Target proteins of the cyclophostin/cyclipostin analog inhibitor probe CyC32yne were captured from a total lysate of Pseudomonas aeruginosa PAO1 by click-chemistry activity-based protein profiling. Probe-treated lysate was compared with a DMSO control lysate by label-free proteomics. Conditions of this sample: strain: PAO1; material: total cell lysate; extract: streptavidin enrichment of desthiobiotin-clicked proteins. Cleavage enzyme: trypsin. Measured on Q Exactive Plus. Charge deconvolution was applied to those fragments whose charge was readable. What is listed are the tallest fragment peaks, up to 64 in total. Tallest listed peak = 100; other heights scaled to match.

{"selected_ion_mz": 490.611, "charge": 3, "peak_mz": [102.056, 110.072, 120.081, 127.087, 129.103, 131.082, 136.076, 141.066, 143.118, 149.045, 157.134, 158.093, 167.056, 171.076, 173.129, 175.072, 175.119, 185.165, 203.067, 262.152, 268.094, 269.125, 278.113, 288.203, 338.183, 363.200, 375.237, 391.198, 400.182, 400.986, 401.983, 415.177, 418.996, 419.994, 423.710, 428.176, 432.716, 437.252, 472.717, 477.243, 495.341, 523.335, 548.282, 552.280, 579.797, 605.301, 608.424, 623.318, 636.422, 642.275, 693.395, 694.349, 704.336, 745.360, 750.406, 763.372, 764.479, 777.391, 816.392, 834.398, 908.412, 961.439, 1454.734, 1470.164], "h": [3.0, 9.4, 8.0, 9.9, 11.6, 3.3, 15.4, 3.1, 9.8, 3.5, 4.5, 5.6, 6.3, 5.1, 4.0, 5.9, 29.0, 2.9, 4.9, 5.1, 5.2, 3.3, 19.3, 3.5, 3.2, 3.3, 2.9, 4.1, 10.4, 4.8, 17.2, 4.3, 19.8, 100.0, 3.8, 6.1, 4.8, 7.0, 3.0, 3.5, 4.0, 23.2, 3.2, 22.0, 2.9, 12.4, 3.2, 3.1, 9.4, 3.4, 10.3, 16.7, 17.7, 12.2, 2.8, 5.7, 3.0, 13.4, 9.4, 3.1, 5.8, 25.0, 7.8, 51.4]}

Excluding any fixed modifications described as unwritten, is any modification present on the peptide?
The answer is no.

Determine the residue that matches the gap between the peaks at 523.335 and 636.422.
Spacing 113.087 -> leucine or isoleucine (L/I), residue mass 113.084.

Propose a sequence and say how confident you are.
GRIPVIAGTGANSTR [near certain, 99%]

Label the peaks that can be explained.
175.119	y1
523.335	b5
605.301	y6
745.360	y8-H2O
816.392	y9-H2O
636.422	b6
763.372	y8
158.093	y1-NH3
495.341	a5
477.243	y4
363.200	y3
608.424	a6
548.282	y5
764.479	b8